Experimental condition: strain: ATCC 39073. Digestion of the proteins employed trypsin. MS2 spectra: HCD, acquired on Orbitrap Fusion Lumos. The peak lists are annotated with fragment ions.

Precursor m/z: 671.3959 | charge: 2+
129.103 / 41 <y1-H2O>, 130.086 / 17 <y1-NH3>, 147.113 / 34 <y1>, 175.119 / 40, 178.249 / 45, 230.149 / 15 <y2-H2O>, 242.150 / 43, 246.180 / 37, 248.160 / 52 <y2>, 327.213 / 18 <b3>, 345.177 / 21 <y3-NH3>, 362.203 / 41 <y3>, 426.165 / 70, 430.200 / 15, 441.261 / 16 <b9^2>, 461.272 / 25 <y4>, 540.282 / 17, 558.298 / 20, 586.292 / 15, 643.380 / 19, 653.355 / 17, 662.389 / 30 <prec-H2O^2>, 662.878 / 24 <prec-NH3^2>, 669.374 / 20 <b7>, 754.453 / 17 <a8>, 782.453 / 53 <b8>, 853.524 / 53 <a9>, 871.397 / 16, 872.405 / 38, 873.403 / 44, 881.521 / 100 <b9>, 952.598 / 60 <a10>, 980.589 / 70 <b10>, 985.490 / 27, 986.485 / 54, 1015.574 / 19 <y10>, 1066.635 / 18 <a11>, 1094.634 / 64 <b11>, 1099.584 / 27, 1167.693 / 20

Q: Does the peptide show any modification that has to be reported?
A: No, none to report.

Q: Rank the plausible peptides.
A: GIRPGSTLVVNTK
Confidence: firm, 99%
Alternative assignments: none in contention

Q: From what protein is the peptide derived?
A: Oxalate oxidoreductase subunit delta (Moth_1593, Q2RI40), residues 104 to 116; it is shared, with other genes numbering 1.